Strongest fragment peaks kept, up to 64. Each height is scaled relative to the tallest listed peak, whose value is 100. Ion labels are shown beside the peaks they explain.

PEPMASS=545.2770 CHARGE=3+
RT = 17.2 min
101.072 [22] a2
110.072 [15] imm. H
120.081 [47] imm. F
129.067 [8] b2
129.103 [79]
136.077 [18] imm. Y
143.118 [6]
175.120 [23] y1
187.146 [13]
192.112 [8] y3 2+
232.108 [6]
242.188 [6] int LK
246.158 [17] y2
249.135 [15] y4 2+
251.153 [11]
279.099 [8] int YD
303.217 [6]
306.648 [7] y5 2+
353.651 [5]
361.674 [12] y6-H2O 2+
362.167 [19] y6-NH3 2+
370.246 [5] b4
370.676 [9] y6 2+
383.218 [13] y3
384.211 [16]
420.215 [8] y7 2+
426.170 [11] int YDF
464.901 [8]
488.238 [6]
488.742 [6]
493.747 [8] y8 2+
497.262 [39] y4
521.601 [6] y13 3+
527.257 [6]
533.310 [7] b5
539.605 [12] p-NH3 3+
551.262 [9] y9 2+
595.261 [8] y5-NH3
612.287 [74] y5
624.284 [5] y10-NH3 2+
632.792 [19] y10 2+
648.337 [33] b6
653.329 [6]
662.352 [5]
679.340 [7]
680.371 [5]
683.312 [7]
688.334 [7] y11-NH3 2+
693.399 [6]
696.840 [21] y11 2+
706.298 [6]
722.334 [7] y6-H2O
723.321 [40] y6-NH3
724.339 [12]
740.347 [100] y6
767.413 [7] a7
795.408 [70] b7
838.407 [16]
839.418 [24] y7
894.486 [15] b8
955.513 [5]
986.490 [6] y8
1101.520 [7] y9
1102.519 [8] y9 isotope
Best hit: AGLKYDFVQDNHAR - confident, 99%
Monoisotopic mass: 1632.8009 Da; Mass error: +5.1 ppm; Intensity explained: 77%; Protein match: dTDP-4-dehydrorhamnose 3,5-epimerase (rfbC, A0A4P6HKZ6); Protein positions: 38-51; Neutral mass: 1632.809 Da

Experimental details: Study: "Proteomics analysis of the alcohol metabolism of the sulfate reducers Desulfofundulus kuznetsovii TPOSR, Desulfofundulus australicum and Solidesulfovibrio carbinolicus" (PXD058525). Digestion of the proteins employed trypsin. Run on Orbitrap Exploris 480, fragmented with HCD.